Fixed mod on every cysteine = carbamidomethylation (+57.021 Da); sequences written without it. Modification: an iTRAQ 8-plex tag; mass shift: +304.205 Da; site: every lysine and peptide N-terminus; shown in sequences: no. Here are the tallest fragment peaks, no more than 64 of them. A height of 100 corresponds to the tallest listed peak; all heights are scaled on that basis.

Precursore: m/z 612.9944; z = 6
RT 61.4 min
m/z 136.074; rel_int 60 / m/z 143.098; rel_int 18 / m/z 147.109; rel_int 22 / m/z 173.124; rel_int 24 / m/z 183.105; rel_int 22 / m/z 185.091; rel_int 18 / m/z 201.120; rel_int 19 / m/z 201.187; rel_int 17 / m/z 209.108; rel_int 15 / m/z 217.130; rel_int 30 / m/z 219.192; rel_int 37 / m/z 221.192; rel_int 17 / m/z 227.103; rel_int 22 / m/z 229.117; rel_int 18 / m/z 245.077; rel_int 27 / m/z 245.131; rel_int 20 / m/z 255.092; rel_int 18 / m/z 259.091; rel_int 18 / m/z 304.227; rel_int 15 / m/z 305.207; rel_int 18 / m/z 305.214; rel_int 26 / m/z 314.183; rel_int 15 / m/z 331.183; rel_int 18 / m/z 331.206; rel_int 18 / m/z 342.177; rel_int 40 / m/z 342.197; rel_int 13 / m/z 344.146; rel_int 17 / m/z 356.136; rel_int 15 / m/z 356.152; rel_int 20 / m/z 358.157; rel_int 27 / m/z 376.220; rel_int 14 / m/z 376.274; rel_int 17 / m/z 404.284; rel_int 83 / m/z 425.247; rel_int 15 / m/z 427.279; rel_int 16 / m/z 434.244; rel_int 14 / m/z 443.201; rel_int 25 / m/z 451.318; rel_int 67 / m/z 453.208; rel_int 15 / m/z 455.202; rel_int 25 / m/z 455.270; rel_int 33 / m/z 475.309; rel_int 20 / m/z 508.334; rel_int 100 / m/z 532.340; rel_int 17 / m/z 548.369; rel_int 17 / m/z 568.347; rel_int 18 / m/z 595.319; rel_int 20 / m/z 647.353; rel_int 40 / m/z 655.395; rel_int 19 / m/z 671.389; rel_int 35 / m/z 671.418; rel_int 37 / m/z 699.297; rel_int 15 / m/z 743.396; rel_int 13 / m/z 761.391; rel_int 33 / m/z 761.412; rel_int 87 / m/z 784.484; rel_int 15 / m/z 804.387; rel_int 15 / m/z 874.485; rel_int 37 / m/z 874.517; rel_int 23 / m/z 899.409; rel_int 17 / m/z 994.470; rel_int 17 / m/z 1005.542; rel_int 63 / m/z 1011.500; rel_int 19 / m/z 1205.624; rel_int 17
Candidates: {"VAGDNIMMSPPFIISPEEVDELISIYGK": "90%"}
Chemical formula: C152[13C]14H266N36[15N]2O50S2
Monoisotopic mass: 3671.9292 Da
Mass error: -1.8 ppm
Intensity explained: 39%
Bond coverage: 10 of 27
Observed mass: 3671.923 Da
Interpreted peaks:
m/z 136.074; rel_int 60; assignment Y immonium / m/z 143.098; rel_int 18; assignment n/a / m/z 147.109; rel_int 22; assignment n/a / m/z 173.124; rel_int 24; assignment n/a / m/z 183.105; rel_int 22; assignment n/a / m/z 185.091; rel_int 18; assignment n/a / m/z 201.120; rel_int 19; assignment n/a / m/z 201.187; rel_int 17; assignment n/a / m/z 209.108; rel_int 15; assignment n/a / m/z 217.130; rel_int 30; assignment n/a / m/z 219.192; rel_int 37; assignment n/a / m/z 221.192; rel_int 17; assignment n/a / m/z 227.103; rel_int 22; assignment n/a / m/z 229.117; rel_int 18; assignment n/a / m/z 245.077; rel_int 27; assignment n/a / m/z 245.131; rel_int 20; assignment n/a / m/z 255.092; rel_int 18; assignment n/a / m/z 259.091; rel_int 18; assignment n/a / m/z 304.227; rel_int 15; assignment n/a / m/z 305.207; rel_int 18; assignment n/a / m/z 305.214; rel_int 26; assignment whole tag / m/z 314.183; rel_int 15; assignment n/a / m/z 331.183; rel_int 18; assignment n/a / m/z 331.206; rel_int 18; assignment n/a / m/z 342.177; rel_int 40; assignment n/a / m/z 342.197; rel_int 13; assignment n/a / m/z 344.146; rel_int 17; assignment EVD internal / m/z 356.136; rel_int 15; assignment n/a / m/z 356.152; rel_int 20; assignment n/a / m/z 358.157; rel_int 27; assignment n/a / m/z 376.220; rel_int 14; assignment n/a / m/z 376.274; rel_int 17; assignment n/a / m/z 404.284; rel_int 83; assignment b(1) / m/z 425.247; rel_int 15; assignment n/a / m/z 427.279; rel_int 16; assignment n/a / m/z 434.244; rel_int 14; assignment n/a / m/z 443.201; rel_int 25; assignment n/a / m/z 451.318; rel_int 67; assignment y(1) / m/z 453.208; rel_int 15; assignment n/a / m/z 455.202; rel_int 25; assignment n/a / m/z 455.270; rel_int 33; assignment n/a / m/z 475.309; rel_int 20; assignment b(2) / m/z 508.334; rel_int 100; assignment y(2) / m/z 532.340; rel_int 17; assignment b(3) / m/z 548.369; rel_int 17; assignment n/a / m/z 568.347; rel_int 18; assignment PPFII internal / m/z 595.319; rel_int 20; assignment n/a / m/z 647.353; rel_int 40; assignment n/a / m/z 655.395; rel_int 19; assignment n/a / m/z 671.389; rel_int 35; assignment y(9)²⁺ / m/z 671.418; rel_int 37; assignment n/a / m/z 699.297; rel_int 15; assignment n/a / m/z 743.396; rel_int 13; assignment b(5)-H2O / m/z 761.391; rel_int 33; assignment n/a / m/z 761.412; rel_int 87; assignment b(5) / m/z 784.484; rel_int 15; assignment y(4) / m/z 804.387; rel_int 15; assignment n/a / m/z 874.485; rel_int 37; assignment b(6) / m/z 874.517; rel_int 23; assignment n/a / m/z 899.409; rel_int 17; assignment n/a / m/z 994.470; rel_int 17; assignment n/a / m/z 1005.542; rel_int 63; assignment b(7) / m/z 1011.500; rel_int 19; assignment n/a / m/z 1205.624; rel_int 17; assignment n/a

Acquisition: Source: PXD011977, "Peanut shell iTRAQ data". The sample comes from Arachis hypogaea. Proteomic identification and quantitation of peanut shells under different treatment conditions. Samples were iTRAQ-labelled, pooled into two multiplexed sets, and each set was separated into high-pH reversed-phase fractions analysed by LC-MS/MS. Experimental condition: run type: fraction series; material: shell; extract: high-pH reversed-phase peptide fraction; itraq channels: mixed treatment conditions. Proteolysis was carried out with trypsin. Instrument = TripleTOF 5600.